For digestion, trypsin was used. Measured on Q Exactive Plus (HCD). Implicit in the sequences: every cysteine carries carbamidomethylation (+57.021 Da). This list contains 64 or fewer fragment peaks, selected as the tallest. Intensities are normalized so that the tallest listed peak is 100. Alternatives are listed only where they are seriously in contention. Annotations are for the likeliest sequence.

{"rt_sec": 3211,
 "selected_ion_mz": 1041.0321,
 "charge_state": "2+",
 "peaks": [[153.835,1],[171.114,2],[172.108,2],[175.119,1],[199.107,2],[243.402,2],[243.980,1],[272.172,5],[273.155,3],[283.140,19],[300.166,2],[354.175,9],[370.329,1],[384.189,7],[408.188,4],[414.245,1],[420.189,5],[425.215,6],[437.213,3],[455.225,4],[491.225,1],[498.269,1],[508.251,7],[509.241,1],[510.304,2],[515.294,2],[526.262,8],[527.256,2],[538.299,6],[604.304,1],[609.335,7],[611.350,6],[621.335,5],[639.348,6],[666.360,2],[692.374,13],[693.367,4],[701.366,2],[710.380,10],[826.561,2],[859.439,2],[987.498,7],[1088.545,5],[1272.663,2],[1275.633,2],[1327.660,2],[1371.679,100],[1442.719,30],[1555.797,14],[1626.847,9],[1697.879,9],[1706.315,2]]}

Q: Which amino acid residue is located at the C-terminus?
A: The residue is arginine (R).

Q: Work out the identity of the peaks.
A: 175.119 y1 +R, 272.172 y2 +P, 414.245 y4 +AA, 515.294 y5 +T, 701.366 y6 +W, 859.439 y8 +GT, 987.498 y10 +GA, 1088.545 y11 +T, 1371.679 y13 +PW, 1442.719 y14 +A, 1555.797 y15 +L, 1626.847 y16 +A, 1697.879 y17 +A, 199.107 b2 +TP, 384.189 b4 +GQ, 455.225 b5 +A, 526.262 b6 +A, 639.348 b7 +L, 710.380 b8 +A, 498.269 y5-NH3, 437.213 b5-H2O, 508.251 b6-H2O, 509.241 b6-NH3, 621.335 b7-H2O, 692.374 b8-H2O, 693.367 b8-NH3, 171.114 a2, 611.350 a7, 283.140 int PGQ, 354.175 int PGQA, 425.215 int PGQAA, 538.299 int PGQAAL

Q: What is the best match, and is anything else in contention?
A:
* TPGQAALAPWTGAGTWTAAPR, probability 99%